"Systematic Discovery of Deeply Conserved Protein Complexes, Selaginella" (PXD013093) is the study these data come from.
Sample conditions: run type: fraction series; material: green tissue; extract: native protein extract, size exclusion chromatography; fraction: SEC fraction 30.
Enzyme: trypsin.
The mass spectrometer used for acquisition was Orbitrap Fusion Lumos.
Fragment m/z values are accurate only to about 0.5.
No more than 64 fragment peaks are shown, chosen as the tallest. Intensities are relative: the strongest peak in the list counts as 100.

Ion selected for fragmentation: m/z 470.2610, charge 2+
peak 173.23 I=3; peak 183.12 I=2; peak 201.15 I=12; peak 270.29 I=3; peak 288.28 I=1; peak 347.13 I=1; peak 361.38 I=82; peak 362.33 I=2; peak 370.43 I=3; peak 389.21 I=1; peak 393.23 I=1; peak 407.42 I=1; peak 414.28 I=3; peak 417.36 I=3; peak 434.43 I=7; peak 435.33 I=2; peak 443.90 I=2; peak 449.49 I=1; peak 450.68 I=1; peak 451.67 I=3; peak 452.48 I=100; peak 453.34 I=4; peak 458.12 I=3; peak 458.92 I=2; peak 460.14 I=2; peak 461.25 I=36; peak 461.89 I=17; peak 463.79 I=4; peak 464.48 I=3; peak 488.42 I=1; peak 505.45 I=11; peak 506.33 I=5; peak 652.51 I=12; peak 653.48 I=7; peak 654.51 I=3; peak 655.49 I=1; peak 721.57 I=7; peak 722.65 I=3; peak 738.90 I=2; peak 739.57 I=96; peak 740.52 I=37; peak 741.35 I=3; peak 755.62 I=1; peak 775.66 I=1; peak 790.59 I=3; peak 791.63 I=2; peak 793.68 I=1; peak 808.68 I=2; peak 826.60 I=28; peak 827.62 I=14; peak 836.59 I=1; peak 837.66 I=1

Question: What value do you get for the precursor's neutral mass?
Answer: Multiplying (m/z − 1.00728) by 2 gives a neutral mass of 938.507 Da.

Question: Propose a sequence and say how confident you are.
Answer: ISSFASTVK
Assignment confidence: 99%

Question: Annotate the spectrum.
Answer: 739.57 (y7), 361.38 (y7-H2O^2), 740.52 (y7+i), 461.25 (precursor-H2O^2), 826.60 (y8), 827.62 (y8+i), 201.15 (b2), 652.51 (y6), 505.45 (y5), 434.43 (y4), 721.57 (y7-H2O), 653.48 (y6+i), 173.23 (a2), 370.43 (y7^2), 270.29 (b3-H2O), 722.65 (y7-H2O+i), 435.33 (b4)